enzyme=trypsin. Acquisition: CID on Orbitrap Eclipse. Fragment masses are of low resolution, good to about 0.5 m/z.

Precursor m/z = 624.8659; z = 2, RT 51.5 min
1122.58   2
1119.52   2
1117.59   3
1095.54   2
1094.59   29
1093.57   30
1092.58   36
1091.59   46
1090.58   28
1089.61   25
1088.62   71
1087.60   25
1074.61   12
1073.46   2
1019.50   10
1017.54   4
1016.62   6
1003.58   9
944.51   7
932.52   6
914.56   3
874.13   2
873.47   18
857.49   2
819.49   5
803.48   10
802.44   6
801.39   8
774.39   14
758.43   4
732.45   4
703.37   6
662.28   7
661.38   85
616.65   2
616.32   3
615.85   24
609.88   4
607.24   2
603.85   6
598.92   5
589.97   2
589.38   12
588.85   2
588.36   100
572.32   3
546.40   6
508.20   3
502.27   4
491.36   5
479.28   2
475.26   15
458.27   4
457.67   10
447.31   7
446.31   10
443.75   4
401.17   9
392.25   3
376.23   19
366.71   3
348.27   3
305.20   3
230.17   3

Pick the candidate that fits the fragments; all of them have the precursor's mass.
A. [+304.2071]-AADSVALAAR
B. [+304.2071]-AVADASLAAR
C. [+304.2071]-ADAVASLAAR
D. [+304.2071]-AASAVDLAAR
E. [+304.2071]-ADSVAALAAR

[+304.2071]-AVADASLAAR, labeled B. Matching the b and y ions to the spectrum gives 8 for A, 13 for B, 11 for C, 8 for D and 9 for E.

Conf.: 99%
Interpreted peaks: 348.27 (a1); 376.23 (b1); 475.26 (b2); 546.40 (b3); 588.36 (y6); 615.85 (precursor-18^2+); 661.38 (b4); 662.28 (b4 13C); 703.37 (y7); 732.45 (b5); 774.39 (y8); 801.39 (b6-18); 819.49 (b6); 873.47 (y9); 914.56 (b7-18); 932.52 (b7); 1003.58 (b8); 1074.61 (b9)